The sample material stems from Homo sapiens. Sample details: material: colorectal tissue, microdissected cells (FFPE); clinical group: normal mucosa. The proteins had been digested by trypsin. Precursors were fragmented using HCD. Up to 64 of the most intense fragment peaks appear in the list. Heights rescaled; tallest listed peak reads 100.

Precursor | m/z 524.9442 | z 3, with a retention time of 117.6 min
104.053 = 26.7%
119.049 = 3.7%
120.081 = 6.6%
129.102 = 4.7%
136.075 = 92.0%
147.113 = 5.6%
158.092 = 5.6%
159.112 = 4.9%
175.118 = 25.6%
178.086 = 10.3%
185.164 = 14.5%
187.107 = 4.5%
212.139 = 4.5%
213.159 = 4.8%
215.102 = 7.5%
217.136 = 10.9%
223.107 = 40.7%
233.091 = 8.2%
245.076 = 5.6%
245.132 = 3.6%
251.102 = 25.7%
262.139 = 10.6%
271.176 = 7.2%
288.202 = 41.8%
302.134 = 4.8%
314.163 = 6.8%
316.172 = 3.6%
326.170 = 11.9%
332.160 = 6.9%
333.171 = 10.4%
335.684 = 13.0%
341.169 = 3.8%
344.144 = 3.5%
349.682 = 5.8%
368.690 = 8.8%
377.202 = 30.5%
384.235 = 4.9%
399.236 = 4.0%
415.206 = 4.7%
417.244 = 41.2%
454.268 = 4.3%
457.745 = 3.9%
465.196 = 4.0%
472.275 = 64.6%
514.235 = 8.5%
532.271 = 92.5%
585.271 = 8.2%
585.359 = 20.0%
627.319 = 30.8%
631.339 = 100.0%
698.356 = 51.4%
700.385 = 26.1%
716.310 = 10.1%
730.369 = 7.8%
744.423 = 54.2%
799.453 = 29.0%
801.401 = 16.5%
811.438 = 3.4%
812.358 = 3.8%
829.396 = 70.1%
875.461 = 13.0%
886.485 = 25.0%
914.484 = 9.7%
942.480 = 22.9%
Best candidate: LNRQDAMLVDELR
Estimated probability: 0.99
Runners-up: n/a
Molecular formula: C65H113N21O22S
Intensity explained: 59%
Bond coverage: 10 of 12
Protein: Eosinophil peroxidase (EPX, P11678)
Protein positions: 529-541
Observed mass: 1571.811 Da
Residues whose order the peaks leave open: N2-R3, Q4-D5
Identified fragments:
104.053 = 26.7% "immonium M"
119.049 = 3.7% "unassigned"
120.081 = 6.6% "unassigned"
129.102 = 4.7% "unassigned"
136.075 = 92.0% "unassigned"
147.113 = 5.6% "unassigned"
158.092 = 5.6% "y(1)-17"
159.112 = 4.9% "unassigned"
175.118 = 25.6% "y(1)"
178.086 = 10.3% "unassigned"
185.164 = 14.5% "internal LV-28"
187.107 = 4.5% "internal VD-28"
212.139 = 4.5% "unassigned"
213.159 = 4.8% "internal LV"
215.102 = 7.5% "internal VD"
217.136 = 10.9% "internal ML-28"
223.107 = 40.7% "unassigned"
233.091 = 8.2% "unassigned"
245.076 = 5.6% "internal DE"
245.132 = 3.6% "internal ML"
251.102 = 25.7% "unassigned"
262.139 = 10.6% "unassigned"
271.176 = 7.2% "y(2)-17"
288.202 = 41.8% "y(2)"
302.134 = 4.8% "unassigned"
314.163 = 6.8% "b(5)^2"
316.172 = 3.6% "y(5)^2"
326.170 = 11.9% "unassigned"
332.160 = 6.9% "unassigned"
333.171 = 10.4% "unassigned"
335.684 = 13.0% "unassigned"
341.169 = 3.8% "b(6)-17^2"
344.144 = 3.5% "internal VDE"
349.682 = 5.8% "b(6)^2"
368.690 = 8.8% "unassigned"
377.202 = 30.5% "unassigned"
384.235 = 4.9% "b(3)"
399.236 = 4.0% "y(3)-18"
415.206 = 4.7% "b(7)^2"
417.244 = 41.2% "y(3)"
454.268 = 4.3% "unassigned"
457.745 = 3.9% "unassigned"
465.196 = 4.0% "unassigned"
472.275 = 64.6% "unassigned"
514.235 = 8.5% "internal NRQD"
532.271 = 92.5% "y(4)"
585.271 = 8.2% "unassigned"
585.359 = 20.0% "unassigned"
627.319 = 30.8% "b(5)"
631.339 = 100.0% "y(5)"
698.356 = 51.4% "b(6)"
700.385 = 26.1% "unassigned"
716.310 = 10.1% "unassigned"
730.369 = 7.8% "y(12)^2"
744.423 = 54.2% "y(6)"
799.453 = 29.0% "unassigned"
801.401 = 16.5% "a(7)"
811.438 = 3.4% "unassigned"
812.358 = 3.8% "unassigned"
829.396 = 70.1% "b(7)"
875.461 = 13.0% "y(7)"
886.485 = 25.0% "unassigned"
914.484 = 9.7% "a(8)"
942.480 = 22.9% "b(8)"